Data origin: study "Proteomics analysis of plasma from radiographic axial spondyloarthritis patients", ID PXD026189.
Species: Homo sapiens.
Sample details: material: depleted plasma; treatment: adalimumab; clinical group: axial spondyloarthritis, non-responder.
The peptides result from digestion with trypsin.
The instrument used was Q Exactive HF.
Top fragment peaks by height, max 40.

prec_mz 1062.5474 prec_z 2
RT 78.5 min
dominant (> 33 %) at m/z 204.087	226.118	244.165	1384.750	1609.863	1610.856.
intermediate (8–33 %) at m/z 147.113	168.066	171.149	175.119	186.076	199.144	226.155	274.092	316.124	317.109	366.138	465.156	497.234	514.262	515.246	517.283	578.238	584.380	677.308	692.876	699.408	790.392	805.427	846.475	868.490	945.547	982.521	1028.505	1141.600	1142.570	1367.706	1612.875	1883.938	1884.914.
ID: VVN(deam)NSPQPQ(deam)NVVFDVQIPK 25%; VVN(deam)NSPQPQN(deam)VVFDVQIPK 25%; VVNN(deam)SPQPQ(deam)NVVFDVQIPK 20%; VVNN(deam)SPQPQN(deam)VVFDVQIPK 20%
Assigned peaks (best match): y1 147.11 | a2 171.15 | b2 199.14 | PQ internal 226.12 | y2-H2O 226.16 | y2 244.17 | N(deam)NS internal 317.11 | b5-H2O 497.23 | b5 515.25 | y5 584.38 | y12 2+ 692.88 | y6 699.41 | y14 2+ 805.43 | y7 846.48 | y8 945.55 | y12-NH3 1367.71 | y12 1384.75 | y14 1609.86 | y14 M+1 1610.86